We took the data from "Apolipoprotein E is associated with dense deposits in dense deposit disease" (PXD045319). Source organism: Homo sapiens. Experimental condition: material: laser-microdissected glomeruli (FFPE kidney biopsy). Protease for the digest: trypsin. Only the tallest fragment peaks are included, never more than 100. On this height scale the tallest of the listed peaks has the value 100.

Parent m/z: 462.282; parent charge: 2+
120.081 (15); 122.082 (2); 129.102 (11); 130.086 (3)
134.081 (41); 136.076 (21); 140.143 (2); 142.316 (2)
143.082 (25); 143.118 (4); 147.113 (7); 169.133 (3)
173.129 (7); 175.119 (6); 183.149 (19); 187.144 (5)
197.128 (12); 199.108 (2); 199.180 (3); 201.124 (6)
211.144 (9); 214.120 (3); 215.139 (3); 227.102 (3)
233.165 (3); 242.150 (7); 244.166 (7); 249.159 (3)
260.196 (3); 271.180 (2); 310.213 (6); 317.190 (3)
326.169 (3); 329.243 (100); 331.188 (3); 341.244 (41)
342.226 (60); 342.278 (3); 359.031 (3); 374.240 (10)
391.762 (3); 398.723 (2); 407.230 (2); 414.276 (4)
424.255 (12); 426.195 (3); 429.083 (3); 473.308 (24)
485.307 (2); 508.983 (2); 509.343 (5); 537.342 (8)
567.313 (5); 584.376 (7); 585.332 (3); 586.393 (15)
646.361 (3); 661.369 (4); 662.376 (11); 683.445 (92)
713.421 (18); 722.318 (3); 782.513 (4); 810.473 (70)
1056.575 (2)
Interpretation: LPEVQLPK - firm, 99%
Modifications: none; Elemental formula: C43H74N10O12; Bond coverage: 7 of 7; Measured neutral mass: 922.549 Da; Residues the ladder does not order: none
Peak identities: y7 (810.473), a2 (183.149), y6 (713.421), y1-H2O (129.102), b2 (211.144), y1 (147.113), y5 (584.376), y2 (244.166), b5 (567.313), y1-NH3 (130.086), int(PEV) (326.169), y4 (485.307)
Probable co-eluting peptide: AAVPIVNLK (2+), giving b2 (143.082), b3 (242.150), y2 (260.196), y3 (374.240), y4 (473.308), y5 (586.393), y6 (683.445), y7 (782.513)